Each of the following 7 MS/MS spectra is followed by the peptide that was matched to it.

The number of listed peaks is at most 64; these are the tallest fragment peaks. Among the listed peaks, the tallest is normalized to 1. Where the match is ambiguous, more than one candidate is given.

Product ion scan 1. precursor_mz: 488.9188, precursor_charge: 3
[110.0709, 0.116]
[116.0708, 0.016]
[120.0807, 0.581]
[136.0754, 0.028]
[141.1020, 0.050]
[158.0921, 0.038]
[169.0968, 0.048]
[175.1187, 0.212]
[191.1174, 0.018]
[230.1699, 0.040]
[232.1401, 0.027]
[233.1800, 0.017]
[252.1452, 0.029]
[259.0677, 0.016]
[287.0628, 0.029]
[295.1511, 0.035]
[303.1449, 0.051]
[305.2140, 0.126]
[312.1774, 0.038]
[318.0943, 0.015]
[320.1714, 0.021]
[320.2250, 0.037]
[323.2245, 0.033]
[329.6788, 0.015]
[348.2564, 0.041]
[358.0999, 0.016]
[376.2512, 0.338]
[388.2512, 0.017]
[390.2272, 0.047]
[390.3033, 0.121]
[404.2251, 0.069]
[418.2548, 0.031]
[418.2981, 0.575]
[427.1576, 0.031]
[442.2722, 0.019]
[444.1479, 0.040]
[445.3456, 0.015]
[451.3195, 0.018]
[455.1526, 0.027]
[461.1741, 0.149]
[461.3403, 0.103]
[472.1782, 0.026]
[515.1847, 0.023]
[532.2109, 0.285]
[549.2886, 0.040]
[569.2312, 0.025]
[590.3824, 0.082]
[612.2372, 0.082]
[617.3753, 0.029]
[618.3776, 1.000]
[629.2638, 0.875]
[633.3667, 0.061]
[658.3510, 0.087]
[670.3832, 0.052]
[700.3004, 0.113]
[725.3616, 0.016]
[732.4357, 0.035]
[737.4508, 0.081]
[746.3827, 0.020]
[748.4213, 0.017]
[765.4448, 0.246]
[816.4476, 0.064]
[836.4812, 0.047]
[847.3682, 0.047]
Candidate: [+304.2071]-ALEFAPAC[+45.9877]HR
How sure: 90%
What each peak is: y1+ (175.12) | y2+ (312.18) | y3+ (461.17) | y4+ (532.21) | y5+ (629.26) | y6+ (700.30) | y7+ (847.37) | b1+ (376.25) | b3+ (618.38) | b4+ (765.44) | b5+ (836.48) | y1-NH3+ (158.09) | y2-NH3+ (295.15) | y3-NH3+ (444.15) | y4-NH3+ (515.18) | y5-NH3+ (612.24) | a1+ (348.26) | a2+ (461.34) | a3+ (590.38) | a4+ (737.45) | int AP-CO (141.10) | int AP (169.10) | int C[+45.9877]H-CO (259.07) | int C[+45.9877]H (287.06) | int PAC[+45.9877] (318.09) | int AC[+45.9877]H (358.10) | int PAC[+45.9877]H (455.15) | imm H (110.07) | imm F (120.08) | cleaved tag (305.21)

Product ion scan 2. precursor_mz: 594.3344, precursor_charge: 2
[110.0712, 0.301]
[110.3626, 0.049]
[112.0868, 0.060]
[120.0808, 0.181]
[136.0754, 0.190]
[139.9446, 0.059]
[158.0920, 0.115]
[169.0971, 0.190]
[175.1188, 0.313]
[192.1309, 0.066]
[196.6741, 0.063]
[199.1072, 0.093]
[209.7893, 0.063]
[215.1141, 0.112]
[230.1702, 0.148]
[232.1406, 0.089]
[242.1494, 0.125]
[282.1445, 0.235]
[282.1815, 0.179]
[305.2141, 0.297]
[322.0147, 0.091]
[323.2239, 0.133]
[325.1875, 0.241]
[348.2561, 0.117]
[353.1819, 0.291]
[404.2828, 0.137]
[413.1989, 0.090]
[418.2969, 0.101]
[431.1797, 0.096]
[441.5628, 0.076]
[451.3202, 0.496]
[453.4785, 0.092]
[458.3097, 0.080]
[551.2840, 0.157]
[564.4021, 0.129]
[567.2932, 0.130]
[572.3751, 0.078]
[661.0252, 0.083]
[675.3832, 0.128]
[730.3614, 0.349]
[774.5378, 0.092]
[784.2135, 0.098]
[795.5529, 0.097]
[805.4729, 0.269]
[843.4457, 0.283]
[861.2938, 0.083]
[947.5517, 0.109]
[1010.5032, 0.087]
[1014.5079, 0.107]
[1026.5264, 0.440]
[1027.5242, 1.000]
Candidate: [+304.2071]-C[+45.9877]LYLIGR
How sure: 90%
What each peak is: y1+ (175.12) | y2+ (232.14) | y4+ (458.31) | b2+ (567.29) | b3+ (730.36) | b4+ (843.45) | y1-NH3+ (158.09) | y2-NH3+ (215.11) | imm R-NH3 (112.09) | imm Y (136.08) | cleaved tag (305.21)

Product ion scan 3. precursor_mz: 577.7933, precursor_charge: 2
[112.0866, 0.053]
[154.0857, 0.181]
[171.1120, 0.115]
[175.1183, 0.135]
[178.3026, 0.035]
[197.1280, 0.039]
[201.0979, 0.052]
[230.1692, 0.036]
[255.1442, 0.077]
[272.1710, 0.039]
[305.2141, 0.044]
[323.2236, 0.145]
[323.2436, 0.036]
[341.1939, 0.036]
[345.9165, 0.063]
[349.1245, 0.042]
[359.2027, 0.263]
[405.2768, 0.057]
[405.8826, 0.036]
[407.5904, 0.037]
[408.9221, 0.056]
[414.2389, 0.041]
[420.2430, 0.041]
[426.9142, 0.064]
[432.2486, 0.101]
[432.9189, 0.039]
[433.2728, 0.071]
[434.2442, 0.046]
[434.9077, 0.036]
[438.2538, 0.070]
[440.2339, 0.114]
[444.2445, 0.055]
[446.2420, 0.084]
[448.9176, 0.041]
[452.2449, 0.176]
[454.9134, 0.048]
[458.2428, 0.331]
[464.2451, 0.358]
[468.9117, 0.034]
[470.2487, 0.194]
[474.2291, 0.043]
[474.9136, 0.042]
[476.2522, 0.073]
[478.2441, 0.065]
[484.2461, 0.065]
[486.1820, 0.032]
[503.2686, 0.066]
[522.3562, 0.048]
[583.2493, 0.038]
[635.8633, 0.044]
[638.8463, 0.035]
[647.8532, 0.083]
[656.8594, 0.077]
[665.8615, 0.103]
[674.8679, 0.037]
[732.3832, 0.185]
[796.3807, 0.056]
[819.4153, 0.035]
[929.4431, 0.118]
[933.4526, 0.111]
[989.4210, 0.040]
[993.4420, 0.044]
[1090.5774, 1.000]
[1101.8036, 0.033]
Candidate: [TMTpro]-QM[Oxidation]TDSPR
How sure: 90%
Formula: C40[13C]7H80N12[15N]2O17S
Theoretical neutral mass: 1153.5722 Da
Intensity explained: 18%
Bonds covered: 5 of 6
What each peak is: y1+ (175.12) | y2+ (272.17) | y3+ (359.20) | y4+ (474.23) | b1+ (433.27) | b4+ (796.38) | y2-NH3+ (255.14) | y3-H2O+ (341.19) | b4-CH4SO+ (732.38) | b5-CH4SO+ (819.42) | a1+ (405.28) | imm R-NH3 (112.09) | cleaved tag (305.21)

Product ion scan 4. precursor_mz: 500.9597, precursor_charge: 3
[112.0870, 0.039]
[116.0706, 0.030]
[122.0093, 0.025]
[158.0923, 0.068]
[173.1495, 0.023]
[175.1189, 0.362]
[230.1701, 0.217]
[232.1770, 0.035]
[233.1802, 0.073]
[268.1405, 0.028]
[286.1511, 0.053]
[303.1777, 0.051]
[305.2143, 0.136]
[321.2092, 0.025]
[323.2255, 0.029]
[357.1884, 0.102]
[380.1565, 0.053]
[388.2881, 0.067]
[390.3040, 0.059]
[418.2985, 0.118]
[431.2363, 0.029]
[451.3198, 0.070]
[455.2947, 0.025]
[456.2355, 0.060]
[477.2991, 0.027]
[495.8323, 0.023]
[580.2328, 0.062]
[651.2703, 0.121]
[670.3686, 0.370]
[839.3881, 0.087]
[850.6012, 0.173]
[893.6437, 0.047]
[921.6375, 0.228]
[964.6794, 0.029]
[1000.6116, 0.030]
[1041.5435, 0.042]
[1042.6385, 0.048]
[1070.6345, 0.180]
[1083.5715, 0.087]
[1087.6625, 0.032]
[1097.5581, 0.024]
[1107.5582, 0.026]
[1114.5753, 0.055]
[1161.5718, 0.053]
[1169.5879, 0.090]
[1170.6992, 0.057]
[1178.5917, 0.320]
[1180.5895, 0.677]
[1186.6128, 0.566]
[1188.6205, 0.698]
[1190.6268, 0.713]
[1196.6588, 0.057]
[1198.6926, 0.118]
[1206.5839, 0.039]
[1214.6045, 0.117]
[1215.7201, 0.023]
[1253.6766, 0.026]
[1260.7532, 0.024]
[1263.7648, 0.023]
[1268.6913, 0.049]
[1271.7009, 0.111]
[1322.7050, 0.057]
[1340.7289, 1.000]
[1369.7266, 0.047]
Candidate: [+304.2071]-LK[+304.2071]AC[+45.9877]QQR
How sure: 90%
What each peak is: y1+ (175.12) | y2+ (303.18) | y3+ (431.24) | y4+ (580.23) | y5+ (651.27) | y6+ (1083.57) | b1+ (418.30) | b2+ (850.60) | b3+ (921.64) | b4+ (1070.63) | b5+ (1198.69) | y1-NH3+ (158.09) | y2-NH3+ (286.15) | a1+ (390.30) | a3+ (893.64) | a4+ (1042.64) | a5+ (1170.70) | imm R-NH3 (112.09) | cleaved tag (305.21)

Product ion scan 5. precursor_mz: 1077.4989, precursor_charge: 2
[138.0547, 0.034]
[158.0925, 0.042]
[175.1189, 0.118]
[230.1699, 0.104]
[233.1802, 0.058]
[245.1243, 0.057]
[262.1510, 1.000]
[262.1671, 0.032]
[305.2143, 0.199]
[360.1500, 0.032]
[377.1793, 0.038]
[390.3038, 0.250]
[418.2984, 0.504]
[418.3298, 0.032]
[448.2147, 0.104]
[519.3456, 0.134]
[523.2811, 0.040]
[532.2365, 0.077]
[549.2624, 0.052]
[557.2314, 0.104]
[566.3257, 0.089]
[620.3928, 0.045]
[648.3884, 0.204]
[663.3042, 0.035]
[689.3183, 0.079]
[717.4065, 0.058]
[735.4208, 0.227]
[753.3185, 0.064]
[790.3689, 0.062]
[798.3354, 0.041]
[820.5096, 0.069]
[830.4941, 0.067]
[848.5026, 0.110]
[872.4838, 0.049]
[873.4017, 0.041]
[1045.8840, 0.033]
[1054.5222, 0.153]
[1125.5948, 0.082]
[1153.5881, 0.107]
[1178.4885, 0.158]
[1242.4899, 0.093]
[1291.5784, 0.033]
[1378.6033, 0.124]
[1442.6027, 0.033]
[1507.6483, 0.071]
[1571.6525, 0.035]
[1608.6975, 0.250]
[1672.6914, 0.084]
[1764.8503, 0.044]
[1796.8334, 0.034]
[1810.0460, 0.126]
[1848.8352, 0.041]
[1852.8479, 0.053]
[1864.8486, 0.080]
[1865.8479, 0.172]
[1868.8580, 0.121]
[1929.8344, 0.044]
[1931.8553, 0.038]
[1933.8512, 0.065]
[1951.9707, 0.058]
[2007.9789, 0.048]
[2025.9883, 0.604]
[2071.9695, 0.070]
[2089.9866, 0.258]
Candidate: [+304.2071]-ITESIGC[+45.9877]VM[+15.9949]TGM[+15.9949]TADSR
How sure: 90%
What each peak is: y1+ (175.12) | y2+ (262.15) | y3+ (377.18) | y4+ (448.21) | y5+ (549.26) | y7+ (753.32) | b1+ (418.30) | b2+ (519.35) | b3+ (648.39) | b4+ (735.42) | b5+ (848.50) | b7+ (1054.52) | b8+ (1153.59) | y1-NH3+ (158.09) | y2-NH3+ (245.12) | y3-NH3+ (360.15) | y5-NH3+ (532.24) | y7-CH4SO+ (689.32) | y8-CH4SO+ (790.37) | y12-CH4SO+ (1242.49) | y14-CH4SO+ (1442.60) | y15-CH4SO+ (1571.65) | y16-CH4SO+ (1672.69) | b4-H2O+ (717.41) | b5-H2O+ (830.49) | a1+ (390.30) | a3+ (620.39) | a5+ (820.51) | a8+ (1125.59) | cleaved tag (305.21)

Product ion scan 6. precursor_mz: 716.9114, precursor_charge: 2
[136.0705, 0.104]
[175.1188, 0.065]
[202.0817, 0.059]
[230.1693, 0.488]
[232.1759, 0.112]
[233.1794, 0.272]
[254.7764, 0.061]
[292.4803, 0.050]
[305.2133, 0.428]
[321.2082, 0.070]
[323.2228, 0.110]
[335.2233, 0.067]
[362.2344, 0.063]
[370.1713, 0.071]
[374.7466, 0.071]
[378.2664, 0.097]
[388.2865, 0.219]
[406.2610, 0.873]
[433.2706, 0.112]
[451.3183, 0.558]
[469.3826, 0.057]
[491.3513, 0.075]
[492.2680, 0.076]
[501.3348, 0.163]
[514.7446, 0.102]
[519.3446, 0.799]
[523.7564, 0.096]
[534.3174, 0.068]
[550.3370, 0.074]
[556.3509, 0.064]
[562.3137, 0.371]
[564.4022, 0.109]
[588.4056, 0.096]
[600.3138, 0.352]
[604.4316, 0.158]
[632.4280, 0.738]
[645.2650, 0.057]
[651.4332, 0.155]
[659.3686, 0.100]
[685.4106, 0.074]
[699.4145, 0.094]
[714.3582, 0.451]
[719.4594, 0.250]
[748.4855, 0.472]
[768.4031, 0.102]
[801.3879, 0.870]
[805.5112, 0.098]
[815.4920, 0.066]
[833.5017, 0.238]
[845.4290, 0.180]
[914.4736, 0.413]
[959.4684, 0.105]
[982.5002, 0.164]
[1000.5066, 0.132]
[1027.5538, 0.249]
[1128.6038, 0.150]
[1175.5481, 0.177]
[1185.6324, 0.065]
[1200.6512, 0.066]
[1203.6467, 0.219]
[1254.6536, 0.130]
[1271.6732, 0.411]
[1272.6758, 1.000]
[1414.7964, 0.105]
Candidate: [+304.2071]-TLLSNC[+45.9877]K[+304.2071]
How sure: 90%
What each peak is: y1+ (451.32) | y2+ (600.31) | y3+ (714.36) | y4+ (801.39) | y5+ (914.47) | y6+ (1027.55) | b1+ (406.26) | b2+ (519.34) | b3+ (632.43) | b4+ (719.46) | b5+ (833.50) | b6+ (982.50) | b2-H2O+ (501.33) | b5-H2O+ (815.49) | a1+ (378.27) | a2+ (491.35) | a3+ (604.43) | a5+ (805.51) | int SN (202.08) | cleaved tag (305.21)

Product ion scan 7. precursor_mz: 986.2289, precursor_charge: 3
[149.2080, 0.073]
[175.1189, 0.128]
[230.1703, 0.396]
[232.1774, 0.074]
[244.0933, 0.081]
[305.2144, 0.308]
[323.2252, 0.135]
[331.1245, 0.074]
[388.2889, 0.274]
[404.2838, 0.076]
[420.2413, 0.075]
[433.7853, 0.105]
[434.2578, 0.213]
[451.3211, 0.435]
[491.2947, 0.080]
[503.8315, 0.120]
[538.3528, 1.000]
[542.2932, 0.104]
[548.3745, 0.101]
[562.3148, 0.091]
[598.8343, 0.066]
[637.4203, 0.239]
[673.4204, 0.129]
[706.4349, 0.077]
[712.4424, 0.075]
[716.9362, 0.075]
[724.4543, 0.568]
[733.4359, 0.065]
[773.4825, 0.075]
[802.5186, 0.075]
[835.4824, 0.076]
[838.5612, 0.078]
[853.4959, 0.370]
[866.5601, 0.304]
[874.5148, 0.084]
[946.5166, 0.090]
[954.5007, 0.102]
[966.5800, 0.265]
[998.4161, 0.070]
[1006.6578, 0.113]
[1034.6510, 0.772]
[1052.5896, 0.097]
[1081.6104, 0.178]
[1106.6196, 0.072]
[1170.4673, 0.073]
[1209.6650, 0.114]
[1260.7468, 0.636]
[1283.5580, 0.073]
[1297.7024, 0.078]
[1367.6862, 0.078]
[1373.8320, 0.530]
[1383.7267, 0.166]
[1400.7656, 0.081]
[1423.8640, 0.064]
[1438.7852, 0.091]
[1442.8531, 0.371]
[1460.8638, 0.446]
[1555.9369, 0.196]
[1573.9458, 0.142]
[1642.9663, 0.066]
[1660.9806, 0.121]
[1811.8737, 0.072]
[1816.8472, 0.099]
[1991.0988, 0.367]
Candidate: [TMTpro]-EK[TMTpro]PAPELSLSSQDLESVSK[TMTpro]
How sure: 99%
Formula: C111[13C]21H221N25[15N]6O43
Theoretical neutral mass: 2955.6586 Da
Intensity explained: 71%
Bonds covered: 16 of 18
What each peak is: y1+ (451.32) | y2+ (538.35) | y3+ (637.42) | y4+ (724.45) | y5+ (853.50) | y6+ (966.58) | y7+ (1081.61) | y8+ (1209.67) | y10+ (1383.73) | b1+ (434.26) | b2+ (866.56) | b2++ (433.79) | b4+ (1034.65) | b6+ (1260.75) | b7+ (1373.83) | b8+ (1460.86) | b9+ (1573.95) | b10+ (1660.98) | b11++ (874.51) | b13+ (1991.10) | b14++ (1052.59) | y5-H2O+ (835.48) | b8-H2O+ (1442.85) | b9-H2O+ (1555.94) | b10-H2O+ (1642.97) | a2+ (838.56) | a4+ (1006.66) | int QD (244.09) | int SQD (331.12) | cleaved tag (305.21)

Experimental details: Material from Mus musculus was analysed. The sample was digested using trypsin. Recorded on Orbitrap Fusion Lumos.